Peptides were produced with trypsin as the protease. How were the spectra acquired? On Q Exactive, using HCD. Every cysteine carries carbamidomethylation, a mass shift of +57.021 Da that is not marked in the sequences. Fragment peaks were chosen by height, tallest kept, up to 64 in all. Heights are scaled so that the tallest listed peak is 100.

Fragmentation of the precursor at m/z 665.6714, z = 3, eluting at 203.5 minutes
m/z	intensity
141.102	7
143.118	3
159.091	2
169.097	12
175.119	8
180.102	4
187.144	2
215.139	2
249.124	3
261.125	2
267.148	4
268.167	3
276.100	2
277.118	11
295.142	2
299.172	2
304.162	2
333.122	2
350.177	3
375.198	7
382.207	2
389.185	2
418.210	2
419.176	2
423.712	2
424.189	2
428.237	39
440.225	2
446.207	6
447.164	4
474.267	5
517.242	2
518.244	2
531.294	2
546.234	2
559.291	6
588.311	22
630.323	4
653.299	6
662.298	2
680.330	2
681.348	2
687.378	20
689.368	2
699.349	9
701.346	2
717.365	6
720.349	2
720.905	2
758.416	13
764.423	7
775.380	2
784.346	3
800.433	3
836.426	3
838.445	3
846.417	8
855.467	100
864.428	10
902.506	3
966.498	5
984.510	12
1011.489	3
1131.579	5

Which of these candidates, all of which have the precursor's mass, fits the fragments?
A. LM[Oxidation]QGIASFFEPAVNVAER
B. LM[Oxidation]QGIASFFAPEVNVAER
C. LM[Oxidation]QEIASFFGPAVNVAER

It is A, LM[Oxidation]QGIASFFEPAVNVAER. b and y ions that find a matching peak: 19 for A, 16 for B and 11 for C.

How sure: high
Annotated peaks:
* 141.102 = PA-CO internal
* 169.097 = PA internal
* 175.119 = y1
* 249.124 = FE-CO internal
* 261.125 = b2
* 267.148 = FF-CO internal
* 268.167 = PAV internal
* 276.100 = M[Oxidation]Q internal
* 277.118 = FE internal
* 295.142 = FF internal
* 299.172 = QGI internal
* 304.162 = y2
* 333.122 = M[Oxidation]QG internal
* 375.198 = y3
* 382.207 = b4-CH4SO
* 389.185 = b3
* 418.210 = a4
* 424.189 = FFE internal
* 428.237 = y8²⁺
* 446.207 = b4
* 474.267 = y4
* 531.294 = a5
* 559.291 = b5
* 588.311 = y5
* 630.323 = b6
* 687.378 = y6
* 689.368 = a7
* 699.349 = b7-H2O
* 717.365 = b7
* 758.416 = y7
* 800.433 = b8-CH4SO
* 838.445 = y8-NH3
* 846.417 = b8-H2O
* 855.467 = y8
* 864.428 = b8
* 966.498 = y9-H2O
* 984.510 = y9
* 1011.489 = b9
* 1131.579 = y10